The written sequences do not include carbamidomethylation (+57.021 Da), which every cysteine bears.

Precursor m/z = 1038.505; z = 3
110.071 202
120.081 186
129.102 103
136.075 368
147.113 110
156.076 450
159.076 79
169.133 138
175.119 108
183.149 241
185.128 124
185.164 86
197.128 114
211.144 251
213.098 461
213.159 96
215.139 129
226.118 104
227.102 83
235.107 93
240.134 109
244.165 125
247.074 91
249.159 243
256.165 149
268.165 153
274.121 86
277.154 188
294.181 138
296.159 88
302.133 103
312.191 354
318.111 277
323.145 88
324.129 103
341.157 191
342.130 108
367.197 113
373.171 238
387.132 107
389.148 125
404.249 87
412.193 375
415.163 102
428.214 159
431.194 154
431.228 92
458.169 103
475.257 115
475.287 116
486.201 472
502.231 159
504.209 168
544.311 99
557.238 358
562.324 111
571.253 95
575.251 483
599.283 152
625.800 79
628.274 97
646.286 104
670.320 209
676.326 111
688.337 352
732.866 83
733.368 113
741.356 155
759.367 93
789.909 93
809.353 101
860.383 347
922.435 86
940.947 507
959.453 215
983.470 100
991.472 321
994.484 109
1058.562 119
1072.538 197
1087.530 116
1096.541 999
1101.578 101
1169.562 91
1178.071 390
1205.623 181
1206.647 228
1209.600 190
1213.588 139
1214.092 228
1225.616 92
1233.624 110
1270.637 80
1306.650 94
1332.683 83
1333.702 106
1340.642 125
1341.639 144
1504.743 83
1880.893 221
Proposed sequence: ASVDMAIAYPITPQSEVMHLVGDIYAQGH
Confidence: firm, 99%
Close rivals: n/a
Modifications: none
Theoretical neutral mass: 3112.4998 Da
Bond coverage: 19 of 28
Precursor neutral mass: 3112.493 Da
Cleavage: one end was not made by the enzyme
Order not fixed by the main ion series: A1-S2, V3-D4, P10-I11, P13-V17, G22-D23, I24-Y25
Marked peaks: 110.071 imm. H; 136.075 imm. Y; 156.076 y1; 159.076 b2; 183.149 int(PI-28); 185.128 int(AI); 185.164 int(LV-28); 197.128 int(IT-18); 211.144 int(PI); 213.098 y2; 213.159 int(LV); 215.139 int(IT); 226.118 int(PQ); 235.107 int(AY); 240.134 b3-18; 247.074 int(DM); 249.159 int(IY-28); 256.165 int(AIA); 277.154 int(IY); 294.181 int(PIT-18); 302.133 int(SVD); 312.191 int(PIT); 318.111 int(DMA); 323.145 y3-18; 324.129 y3-17; 341.157 y3; 373.171 b4; 412.193 y4; 431.194 int(DMAI); 475.257 int(YPIT); 486.201 b5-18; 504.209 b5; 557.238 b6-18; 575.251 b6; 670.320 b7-18; 688.337 b7; 741.356 b8-18; 759.367 b8; 860.383 y8; 922.435 b9; 940.947 y17^2; 959.453 y9; 991.472 y18^2; 1072.538 y10; 1087.530 y20-18^2; 1096.541 y20^2; 1169.562 y21-17^2; 1178.071 y21^2; 1205.623 a12; 1209.600 y11; 1213.588 b23^2; 1214.092 b23^2+i; 1233.624 b12; 1340.642 y12; 1341.639 y12+i; 1880.893 y17

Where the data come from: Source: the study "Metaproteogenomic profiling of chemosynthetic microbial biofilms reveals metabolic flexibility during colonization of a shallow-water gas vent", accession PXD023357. Sample conditions: organism: microbial mat metagenome (Epsilon- and Gammaproteobacteria); material: filamentous microbial biofilm; setting: shallow-water marine gas vent, about 3 m depth; extract: total protein, Laemmli buffer and urea, in-gel trypsin digest; method: label-free nanoLC-MS/MS, C18, Q Exactive HF, data-dependent acquisition. Peptides were produced with trypsin as the protease.